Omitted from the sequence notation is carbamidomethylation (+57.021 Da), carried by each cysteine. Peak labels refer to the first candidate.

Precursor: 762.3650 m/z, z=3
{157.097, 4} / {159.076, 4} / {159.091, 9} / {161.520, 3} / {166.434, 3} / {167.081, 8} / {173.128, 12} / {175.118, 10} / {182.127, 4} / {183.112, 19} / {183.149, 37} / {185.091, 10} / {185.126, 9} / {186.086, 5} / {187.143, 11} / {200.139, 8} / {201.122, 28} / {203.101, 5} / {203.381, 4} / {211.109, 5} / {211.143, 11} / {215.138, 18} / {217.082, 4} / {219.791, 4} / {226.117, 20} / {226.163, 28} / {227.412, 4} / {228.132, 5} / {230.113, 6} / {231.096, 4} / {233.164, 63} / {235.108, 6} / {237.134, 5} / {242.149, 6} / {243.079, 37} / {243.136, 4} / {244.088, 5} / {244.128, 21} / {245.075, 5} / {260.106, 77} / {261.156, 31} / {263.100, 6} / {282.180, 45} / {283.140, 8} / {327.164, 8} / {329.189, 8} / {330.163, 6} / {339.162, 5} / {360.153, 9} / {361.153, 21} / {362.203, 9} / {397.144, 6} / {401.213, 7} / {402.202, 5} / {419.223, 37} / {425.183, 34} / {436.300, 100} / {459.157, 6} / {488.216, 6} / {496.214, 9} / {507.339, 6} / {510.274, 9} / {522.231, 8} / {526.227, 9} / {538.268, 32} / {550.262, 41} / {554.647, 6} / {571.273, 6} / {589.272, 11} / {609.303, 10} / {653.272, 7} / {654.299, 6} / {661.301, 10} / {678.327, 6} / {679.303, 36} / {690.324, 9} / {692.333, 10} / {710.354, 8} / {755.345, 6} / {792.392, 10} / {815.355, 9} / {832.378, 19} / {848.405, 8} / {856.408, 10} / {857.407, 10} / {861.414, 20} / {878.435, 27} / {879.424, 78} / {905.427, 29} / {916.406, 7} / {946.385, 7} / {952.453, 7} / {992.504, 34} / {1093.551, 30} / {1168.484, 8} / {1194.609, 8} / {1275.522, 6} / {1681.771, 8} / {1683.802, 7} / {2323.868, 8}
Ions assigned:
261.156 y2 +NK
362.203 y3 +T
419.223 y4 +G
550.262 y5 +M
679.303 y6 +Q(+0.98)
792.392 y7 +L
879.424 y8 +S
992.504 y9 +I
1093.551 y10 +T
1194.609 y11 +T
260.106 b2 +MQ
361.153 b3 +T
848.405 b7
244.128 y2-NH3
401.213 y4-H2O
402.202 y4-NH3
661.301 y6-H2O
861.414 y8-H2O
538.268 y10-H2O 2+
710.354 y13-H2O 2+
243.079 b2-NH3
459.157 b4-NH3
946.385 b8-NH3
330.163 int SLQ(+0.98)
360.153 int PFD
488.216 int PFDQ
Peptide call: MQTDKPFDQTTISLQ(+0.98)MGTNK
Probability correct: 0.99
Chemical formula: C96H157N25O35S2
Monoisotopic mass: 2284.0715 Da
Observed mass: 2284.073 Da
Residues whose order the peaks leave open: M1-Q2, D4-F7, D8-Q9, N19-K20

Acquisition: Biological source: Homo sapiens. Conditions of this sample: material: eutopic endometrial stromal cells; clinical group: control (no endometriosis); method: SILAC spike-in standard, Q Exactive LC-MS/MS. The peptides result from digestion with trypsin. MS/MS fragmentation: HCD.